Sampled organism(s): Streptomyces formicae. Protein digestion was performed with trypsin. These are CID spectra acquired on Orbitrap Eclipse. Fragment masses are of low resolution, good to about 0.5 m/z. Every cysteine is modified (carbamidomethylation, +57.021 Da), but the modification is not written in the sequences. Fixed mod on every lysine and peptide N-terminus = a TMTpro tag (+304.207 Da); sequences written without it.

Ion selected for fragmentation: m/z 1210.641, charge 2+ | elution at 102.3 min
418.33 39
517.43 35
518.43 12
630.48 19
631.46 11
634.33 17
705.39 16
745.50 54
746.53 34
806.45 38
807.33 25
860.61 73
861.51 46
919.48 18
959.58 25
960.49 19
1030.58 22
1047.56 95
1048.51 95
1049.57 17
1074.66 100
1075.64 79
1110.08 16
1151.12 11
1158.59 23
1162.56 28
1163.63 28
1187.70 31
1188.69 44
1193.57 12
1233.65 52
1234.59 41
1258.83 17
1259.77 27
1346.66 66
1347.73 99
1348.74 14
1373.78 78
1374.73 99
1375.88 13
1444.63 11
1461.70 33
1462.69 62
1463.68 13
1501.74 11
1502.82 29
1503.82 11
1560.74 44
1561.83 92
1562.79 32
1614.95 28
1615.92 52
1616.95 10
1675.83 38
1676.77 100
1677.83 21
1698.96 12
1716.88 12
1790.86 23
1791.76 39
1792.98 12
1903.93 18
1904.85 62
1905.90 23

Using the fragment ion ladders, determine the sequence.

A precursor at m/z 1210.641 with charge 2+ means a neutral mass of 2419.267 Da.

Starting from water plus a proton (19.018), the y series reads from the C-terminus:
y(n) 634.33: +615.31 = a gap of unknown composition
y(n) 705.39: +71.06 = A
y(n) 806.45: +101.06 = T
y(n) 919.48: +113.03 = L/I
y(n) 1047.56: +128.08 = Q
y(n) 1162.56: +115.00 = D
y(n) 1233.65: +71.09 = A
y(n) 1346.66: +113.01 = L/I
y(n) 1461.70: +115.04 = D
y(n) 1560.74: +99.04 = V
y(n) 1675.83: +115.09 = D
y(n) 1790.86: +115.03 = D
y(n) 1903.93: +113.07 = L/I
From the final y ion to the whole peptide (MH+): 516.34 = a gap that may be D + P, or L/I + V, after taking off the terminal +304.21 (this step gives no order)

b series (read from the N-terminus; start 1.007, a proton):
b1 418.33: +417.32 = L/I with the terminal +304.21
b2 517.43: +99.10 = V
b3 630.48: +113.05 = L/I
b4 745.50: +115.02 = D
b5 860.61: +115.11 = D
b6 959.58: +98.97 = V
b7 1074.66: +115.08 = D
b8 1187.70: +113.04 = L/I
b9 1258.83: +71.13 = A
b10 1373.78: +114.95 = D
b11 1501.74: +127.96 = Q
b12 1614.95: +113.21 = L/I

These singly charged ions give only part of the sequence: LVLDDVDLADQLTA<615.31>. Mass does not tell L from I, so L stands for either.

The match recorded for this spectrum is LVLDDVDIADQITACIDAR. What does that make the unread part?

C[Carbamidomethyl]IDAR weighs 615.280, for the gap of 615.31.
Calculated mass 2419.259 Da; observed 2419.267 Da.

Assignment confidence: near certain, 99%
Identified fragments:
1074.66 → b7
1047.56 → y9
1075.64 → b7 isotope
1373.78 → b10
860.61 → b5
1346.66 → y12
745.50 → b4
1233.65 → y11
861.51 → b5 isotope
1560.74 → y14
1234.59 → y11 isotope
418.33 → b1
806.45 → y7
1675.83 → y15
517.43 → b2
746.53 → b4 isotope
1461.70 → y13
1187.70 → b8
1162.56 → y10
1614.95 → b12
959.58 → b6
807.33 → y7 isotope
1790.86 → y16
1030.58 → y9-NH3
960.49 → b6 isotope
630.48 → b3
1903.93 → y17
919.48 → y8
1258.83 → b9
634.33 → y5
705.39 → y6
518.43 → b2 isotope
1698.96 → b13-NH3
1444.63 → y13-NH3
1501.74 → b11